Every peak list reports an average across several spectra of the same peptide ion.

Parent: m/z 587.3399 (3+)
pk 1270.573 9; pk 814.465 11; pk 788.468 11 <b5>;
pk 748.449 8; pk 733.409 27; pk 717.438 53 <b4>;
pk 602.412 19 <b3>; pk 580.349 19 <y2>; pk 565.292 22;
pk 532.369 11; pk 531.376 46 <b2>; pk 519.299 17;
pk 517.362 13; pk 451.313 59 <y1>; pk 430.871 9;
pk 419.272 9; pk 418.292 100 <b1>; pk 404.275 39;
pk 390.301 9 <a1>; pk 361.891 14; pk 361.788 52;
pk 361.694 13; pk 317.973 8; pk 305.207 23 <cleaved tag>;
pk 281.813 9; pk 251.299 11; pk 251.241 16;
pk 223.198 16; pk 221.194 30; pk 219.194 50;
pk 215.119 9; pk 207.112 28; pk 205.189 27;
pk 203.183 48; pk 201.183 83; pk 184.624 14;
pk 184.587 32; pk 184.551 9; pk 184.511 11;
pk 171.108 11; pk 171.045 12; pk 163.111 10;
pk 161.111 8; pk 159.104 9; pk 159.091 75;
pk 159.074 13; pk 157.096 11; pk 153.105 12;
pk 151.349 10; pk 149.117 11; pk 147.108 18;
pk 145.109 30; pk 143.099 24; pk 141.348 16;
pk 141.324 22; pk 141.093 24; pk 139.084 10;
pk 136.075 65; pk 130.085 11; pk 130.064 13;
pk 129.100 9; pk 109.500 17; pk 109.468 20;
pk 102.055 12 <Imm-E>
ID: [+304.2054]-LIADASASFEK[+304.2054]
Match confidence: 99%
Elemental formula: C65[13C]14H130N18[15N]2O24; Residues whose order the peaks leave open: S6-F9

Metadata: Sample source (organism): Arabidopsis thaliana. The spectra were recorded with HCD fragmentation.